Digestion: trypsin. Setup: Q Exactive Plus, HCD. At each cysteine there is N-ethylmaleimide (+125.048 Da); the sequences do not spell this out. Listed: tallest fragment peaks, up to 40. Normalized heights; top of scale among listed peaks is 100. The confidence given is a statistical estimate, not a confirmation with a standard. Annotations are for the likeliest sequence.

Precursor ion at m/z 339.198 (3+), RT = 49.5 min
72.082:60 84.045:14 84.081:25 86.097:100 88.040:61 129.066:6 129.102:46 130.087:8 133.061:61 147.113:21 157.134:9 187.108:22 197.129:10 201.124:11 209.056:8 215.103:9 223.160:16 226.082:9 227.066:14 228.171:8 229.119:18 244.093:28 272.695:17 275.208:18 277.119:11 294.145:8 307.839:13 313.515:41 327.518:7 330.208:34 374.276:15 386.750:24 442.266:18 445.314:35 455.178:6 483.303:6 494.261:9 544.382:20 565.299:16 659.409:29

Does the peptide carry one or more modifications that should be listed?
Negative.

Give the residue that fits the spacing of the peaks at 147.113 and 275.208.
Observed 128.095, residue mass 128.095, matched to lysine (K).

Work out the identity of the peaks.
147.113  y1 +K
275.208  y2 +K
374.276  y3 +V
445.314  y4 +A
223.160  y4^2+
544.382  y5 +V
272.695  y5^2+
659.409  y6 +D
330.208  y6^2+
386.750  y7^2+ +I
244.093  b2 +DQ
129.102  y1-H2O
130.087  y1-NH3
442.266  y8-NH3^2+
226.082  b2-H2O
227.066  b2-NH3
455.178  b4-NH3
88.040  a1
187.108  internal DV-CO
201.124  internal ID-CO
215.103  internal DV
228.171  internal VK
229.119  internal ID
72.082  imm V
84.045  imm Q-NH3
84.081  imm K-NH3
86.097  imm L/I

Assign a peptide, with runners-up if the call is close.
DQIDVAVKK (99%)

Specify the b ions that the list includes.
b2.

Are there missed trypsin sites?
It contains 1, located after K8.

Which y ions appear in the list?
y1, y2, y3, y4, y5, y6 and y7.

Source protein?
Bifunctional glutamate/proline--tRNA ligase (GluProRS, P28668), residues 770 to 778 (other genes whose proteins hold it: 1).